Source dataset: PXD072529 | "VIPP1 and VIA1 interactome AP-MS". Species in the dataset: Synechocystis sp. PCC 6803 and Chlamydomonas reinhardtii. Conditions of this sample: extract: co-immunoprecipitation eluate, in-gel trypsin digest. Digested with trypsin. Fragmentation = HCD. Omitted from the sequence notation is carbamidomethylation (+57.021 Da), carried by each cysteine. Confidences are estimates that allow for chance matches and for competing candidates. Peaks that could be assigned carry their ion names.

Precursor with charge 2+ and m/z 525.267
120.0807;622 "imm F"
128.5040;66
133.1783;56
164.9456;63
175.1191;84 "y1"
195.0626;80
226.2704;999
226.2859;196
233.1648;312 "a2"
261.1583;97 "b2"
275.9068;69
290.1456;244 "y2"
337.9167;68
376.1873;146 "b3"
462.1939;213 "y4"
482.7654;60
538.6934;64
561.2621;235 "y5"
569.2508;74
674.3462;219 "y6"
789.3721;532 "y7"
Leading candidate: FLDLVGDDR - 99%
Elemental formula: C46H72N12O16
Bonds covered: 6 of 8
Source protein: RNA helicase (CHLRE_02g118300v5, A8JGT1)
Taxon: Chlamydomonas reinhardtii
Residues the ladder does not order: F1-L2, G6-D7